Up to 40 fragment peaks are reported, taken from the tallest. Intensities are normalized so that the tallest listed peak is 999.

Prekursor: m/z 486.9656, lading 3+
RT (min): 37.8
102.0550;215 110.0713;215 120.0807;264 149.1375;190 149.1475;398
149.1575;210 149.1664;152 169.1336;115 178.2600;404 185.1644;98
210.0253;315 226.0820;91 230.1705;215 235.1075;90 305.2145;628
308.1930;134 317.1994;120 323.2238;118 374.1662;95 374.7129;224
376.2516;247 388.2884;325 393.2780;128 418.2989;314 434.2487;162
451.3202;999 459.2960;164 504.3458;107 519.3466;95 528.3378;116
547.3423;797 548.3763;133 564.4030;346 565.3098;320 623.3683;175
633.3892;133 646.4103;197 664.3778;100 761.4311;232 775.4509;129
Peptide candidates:
1. AK[TMTpro]EDFLK[TMTpro] (0.98)
Elemental formula: C55[13C]14H113N11[15N]4O18; Monoisotopic mass: 1457.8739 Da; Explained intensity: 33%; Protein: cAMP-dependent protein kinase catalytic subunit alpha (Prkaca, P05132); Position in protein: 23-29; Taxon: Mus musculus; Measured neutral mass: 1457.875 Da; Residues the ladder does not order: A1-K2
Matched peaks: imm(E) (102.06), imm(F) (120.08), tag ion (305.21), b3-H2O 2+ (308.19), b3 2+ (317.20), b4 2+ (374.71), y1 (451.32), b2 (504.35), y2 (564.40), b3 (633.39)

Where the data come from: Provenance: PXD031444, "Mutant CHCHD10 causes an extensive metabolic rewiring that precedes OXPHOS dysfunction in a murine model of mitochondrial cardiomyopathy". The analysed material came from Mus musculus. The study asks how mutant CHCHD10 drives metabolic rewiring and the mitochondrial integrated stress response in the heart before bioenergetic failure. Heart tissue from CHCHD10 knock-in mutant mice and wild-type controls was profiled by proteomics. Conditions of this sample: material: heart. The enzyme used for digestion was trypsin. Fragmentation by HCD; spectra measured on Orbitrap Fusion Lumos.